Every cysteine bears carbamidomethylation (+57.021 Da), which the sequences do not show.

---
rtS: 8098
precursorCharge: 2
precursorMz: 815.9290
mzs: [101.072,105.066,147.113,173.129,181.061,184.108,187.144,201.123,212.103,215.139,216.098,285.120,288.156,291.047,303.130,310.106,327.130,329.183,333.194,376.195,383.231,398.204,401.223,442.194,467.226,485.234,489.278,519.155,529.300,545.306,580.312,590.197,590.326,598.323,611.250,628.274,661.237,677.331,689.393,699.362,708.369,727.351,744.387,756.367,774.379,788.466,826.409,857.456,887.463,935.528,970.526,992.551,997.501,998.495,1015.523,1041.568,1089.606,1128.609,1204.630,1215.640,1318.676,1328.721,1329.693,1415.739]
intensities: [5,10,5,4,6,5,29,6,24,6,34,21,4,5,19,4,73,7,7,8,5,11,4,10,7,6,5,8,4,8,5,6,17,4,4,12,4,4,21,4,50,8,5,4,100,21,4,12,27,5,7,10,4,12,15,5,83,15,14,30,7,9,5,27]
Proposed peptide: SQSLSLQIPSQEWK
Match probability: 99%
Formula: C72H115N19O24; Monoisotopic mass: 1629.8362 Da; Precursor error: +4.4 ppm; Intensity explained: 46%; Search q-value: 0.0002; Precursor neutral mass: 1629.843 Da
Annotation:
101.07	Q immonium
147.11	y1
173.13	internal-SL-28
201.12	internal-SL
216.10	b2
285.12	b3-18
288.16	internal-SLS
303.13	b3
329.18	internal-QSL
333.19	y2
398.20	b4-18
442.19	internal-PSQE
485.23	b5-18
598.32	b6-18
628.27	internal-PSQEW
677.33	y5
727.35	b7-17
744.39	b7
756.37	y6-18
774.38	y6
887.46	y7
997.50	y8-18
998.50	y8-17
1015.52	y8
1041.57	b10
1128.61	y9
1215.64	y10
1328.72	y11
1415.74	y12
Looks chimeric with: TIPNDPGFVVTLSNR, 2+, precursor 815.43. Ions: b2 215.14, y3 376.20, y4 489.28, y5 590.33, y6 689.39, y7 788.47, y8 935.53, y9 992.55, y10 1089.61, y11 1204.63, y12 1318.68

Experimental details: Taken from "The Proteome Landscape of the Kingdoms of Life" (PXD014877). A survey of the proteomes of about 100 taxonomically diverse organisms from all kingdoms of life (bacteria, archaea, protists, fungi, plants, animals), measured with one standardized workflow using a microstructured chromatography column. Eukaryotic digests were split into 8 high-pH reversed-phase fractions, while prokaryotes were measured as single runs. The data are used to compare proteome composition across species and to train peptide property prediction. The sample: organism: Gallus gallus; fraction: high-pH fraction 7. The sample was digested using trypsin. Peptides were fragmented with HCD and the spectra were recorded on Q Exactive.